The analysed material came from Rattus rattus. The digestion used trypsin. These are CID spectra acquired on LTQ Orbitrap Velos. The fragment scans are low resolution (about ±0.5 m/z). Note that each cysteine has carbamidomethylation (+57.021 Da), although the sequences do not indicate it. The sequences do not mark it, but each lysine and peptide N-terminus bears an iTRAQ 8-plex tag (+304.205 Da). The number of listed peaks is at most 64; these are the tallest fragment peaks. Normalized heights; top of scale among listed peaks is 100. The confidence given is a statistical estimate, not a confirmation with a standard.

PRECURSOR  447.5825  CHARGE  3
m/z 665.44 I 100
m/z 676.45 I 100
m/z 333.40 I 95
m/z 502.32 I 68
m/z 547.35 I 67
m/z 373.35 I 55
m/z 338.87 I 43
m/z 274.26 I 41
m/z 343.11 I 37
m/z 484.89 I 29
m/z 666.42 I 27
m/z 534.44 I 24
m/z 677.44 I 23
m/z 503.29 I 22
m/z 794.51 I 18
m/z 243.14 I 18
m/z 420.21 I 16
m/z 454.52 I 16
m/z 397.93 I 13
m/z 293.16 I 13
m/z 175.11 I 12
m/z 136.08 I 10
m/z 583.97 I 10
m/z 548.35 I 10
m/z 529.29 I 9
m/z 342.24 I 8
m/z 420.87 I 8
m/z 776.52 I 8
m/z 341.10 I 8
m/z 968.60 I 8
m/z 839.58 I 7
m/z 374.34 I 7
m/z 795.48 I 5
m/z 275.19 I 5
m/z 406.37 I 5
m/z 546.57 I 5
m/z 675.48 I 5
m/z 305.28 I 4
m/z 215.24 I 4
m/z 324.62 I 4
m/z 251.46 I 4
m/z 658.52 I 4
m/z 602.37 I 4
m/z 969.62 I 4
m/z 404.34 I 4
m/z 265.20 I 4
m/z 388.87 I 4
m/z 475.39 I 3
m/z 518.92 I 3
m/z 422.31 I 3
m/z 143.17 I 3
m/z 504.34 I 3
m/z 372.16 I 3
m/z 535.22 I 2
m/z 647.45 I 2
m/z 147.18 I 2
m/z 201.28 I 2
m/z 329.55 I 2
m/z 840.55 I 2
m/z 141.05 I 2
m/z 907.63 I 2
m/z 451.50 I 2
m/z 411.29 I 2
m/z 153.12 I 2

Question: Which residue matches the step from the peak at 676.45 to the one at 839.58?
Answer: The spacing of 163.13 matches tyrosine (Y), whose residue mass is 163.06.

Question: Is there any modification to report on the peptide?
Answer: No modifications to list.

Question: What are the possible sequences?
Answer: EIEYEVVR (99%)

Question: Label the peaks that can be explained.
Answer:
136.08 → immonium Y
175.11 → y1
274.26 → y2
333.40 → y5++
338.87 → b3++
373.35 → y3
374.34 → y3 M+1
397.93 → y6++
406.37 → a1
411.29 → b4-H2O++
420.21 → b4++
454.52 → y7++
484.89 → b5++
502.32 → y4
503.29 → y4 M+1
534.44 → b6++
547.35 → b2
548.35 → b2 M+1
583.97 → b7++
647.45 → y5-H2O
658.52 → b3-H2O
665.44 → y5
666.42 → y5 M+1
676.45 → b3
677.44 → b3 M+1
794.51 → y6
795.48 → y6 M+1
839.58 → b4
840.55 → b4 M+1
907.63 → y7
968.60 → b5
969.62 → b5 M+1

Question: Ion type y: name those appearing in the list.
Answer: y1, y2, y3, y4, y5, y6 and y7.

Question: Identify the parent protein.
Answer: Carbamoyl-phosphate synthase [ammonia], mitochondrial (Cps1, P07756, Rattus norvegicus), residues 631 to 638 (not unique: other genes encoding it, 1).

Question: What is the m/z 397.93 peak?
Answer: Identity of m/z 397.93: y6++ - the last 6 residues (EYEVVR), charge 2+.

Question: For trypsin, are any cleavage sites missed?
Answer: There are none.